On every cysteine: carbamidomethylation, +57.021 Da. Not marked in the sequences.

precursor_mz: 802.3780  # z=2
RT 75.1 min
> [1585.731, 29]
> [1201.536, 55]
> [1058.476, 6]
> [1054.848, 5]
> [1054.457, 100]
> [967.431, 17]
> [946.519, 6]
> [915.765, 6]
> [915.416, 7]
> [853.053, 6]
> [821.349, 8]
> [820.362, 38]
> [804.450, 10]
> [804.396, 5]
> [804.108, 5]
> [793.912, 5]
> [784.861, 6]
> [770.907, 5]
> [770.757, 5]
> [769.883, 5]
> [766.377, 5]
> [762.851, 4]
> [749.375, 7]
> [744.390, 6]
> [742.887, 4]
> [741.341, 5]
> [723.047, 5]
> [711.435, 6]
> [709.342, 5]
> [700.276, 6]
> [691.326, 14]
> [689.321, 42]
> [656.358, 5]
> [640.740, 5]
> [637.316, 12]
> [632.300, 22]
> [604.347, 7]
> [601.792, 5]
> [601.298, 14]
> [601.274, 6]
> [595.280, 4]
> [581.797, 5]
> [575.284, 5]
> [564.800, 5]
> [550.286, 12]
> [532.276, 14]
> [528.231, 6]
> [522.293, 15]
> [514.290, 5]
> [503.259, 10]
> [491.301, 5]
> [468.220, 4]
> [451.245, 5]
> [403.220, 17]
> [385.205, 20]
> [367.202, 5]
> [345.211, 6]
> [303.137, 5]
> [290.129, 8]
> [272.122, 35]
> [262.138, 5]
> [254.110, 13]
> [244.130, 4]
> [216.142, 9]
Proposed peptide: STTLFSFMGENVDR
How sure: near certain, 99%
Formula: C69H106N18O24S | Precursor error: +4.1 ppm | Backbone bonds with an ion: 8 of 13 | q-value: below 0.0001 | Source protein: Iron complex outermembrane recepter protein (SAMN05444388_10524, A0A1M5NJI6) | Location: 385-398 | Order not fixed by the main ion series: S1-T3, N11-R14
Marked peaks: y9 at 1054.457 | y10 at 1201.536 | y6 at 689.321 | y7 at 820.362 | b3-H2O at 272.122 | y5 at 632.300 | b4-H2O at 385.205 | y8 at 967.431 | b4 at 403.220 | a5 at 522.293 | b5-H2O at 532.276 | b6 at 637.316 | b5 at 550.286 | y4 at 503.259 | b3 at 290.129 | b8 at 915.416 | y10(2+) at 601.274 | b7-H2O at 766.377 | a3 at 262.138

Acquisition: Species sampled: Flavobacterium johnsoniae. The sample: medium: CYE medium. Proteins were proteolysed with trypsin. What were the spectra measured on? timsTOF Pro.